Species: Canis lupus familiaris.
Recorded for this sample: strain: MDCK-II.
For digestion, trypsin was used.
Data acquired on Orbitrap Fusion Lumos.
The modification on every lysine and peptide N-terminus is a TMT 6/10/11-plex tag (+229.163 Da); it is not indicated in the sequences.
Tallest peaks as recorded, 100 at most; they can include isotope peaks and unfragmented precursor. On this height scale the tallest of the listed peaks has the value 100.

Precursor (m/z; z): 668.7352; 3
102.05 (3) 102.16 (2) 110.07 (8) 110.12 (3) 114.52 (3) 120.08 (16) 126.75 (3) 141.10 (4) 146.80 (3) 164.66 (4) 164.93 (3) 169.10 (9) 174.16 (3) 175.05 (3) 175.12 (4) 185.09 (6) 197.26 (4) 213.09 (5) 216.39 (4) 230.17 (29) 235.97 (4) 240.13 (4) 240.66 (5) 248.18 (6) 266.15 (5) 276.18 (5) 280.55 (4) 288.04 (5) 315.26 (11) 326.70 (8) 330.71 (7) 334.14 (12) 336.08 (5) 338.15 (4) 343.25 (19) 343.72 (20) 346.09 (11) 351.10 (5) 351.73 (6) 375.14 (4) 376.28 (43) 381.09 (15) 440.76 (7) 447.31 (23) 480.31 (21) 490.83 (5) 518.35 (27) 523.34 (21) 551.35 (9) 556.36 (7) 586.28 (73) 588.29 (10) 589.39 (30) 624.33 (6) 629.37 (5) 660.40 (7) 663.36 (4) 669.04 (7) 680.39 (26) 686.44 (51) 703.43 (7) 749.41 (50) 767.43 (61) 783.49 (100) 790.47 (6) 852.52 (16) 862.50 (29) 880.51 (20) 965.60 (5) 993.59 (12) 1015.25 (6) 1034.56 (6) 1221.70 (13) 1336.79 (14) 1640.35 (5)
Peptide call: IHAESLLLDPPAAAK (firm)
Intensity explained: 67%
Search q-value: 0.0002
Residues the ladder does not order: L8-D9
Assignments: {"783.49": "y6", "767.43": "b5", "686.44": "y5", "749.41": "b5-H2O", "376.28": "y1", "589.39": "y4", "230.17": "tag ion", "862.50": "b6-H2O", "518.35": "y3", "680.39": "b4", "447.31": "y2", "480.31": "b2", "343.72": "y5 2+", "880.51": "b6", "343.25": "b1", "852.52": "a6", "1221.70": "b9", "993.59": "b7", "315.26": "a1", "169.10": "int PA", "551.35": "b3", "110.07": "H immonium", "440.76": "b6 2+", "185.09": "int DP-CO", "213.09": "int DP", "266.15": "int PPA", "276.18": "b3 2+", "240.66": "b2 2+", "965.60": "a7", "338.15": "int HAE", "240.13": "int PAA", "141.10": "int PA-CO", "102.05": "E immonium"}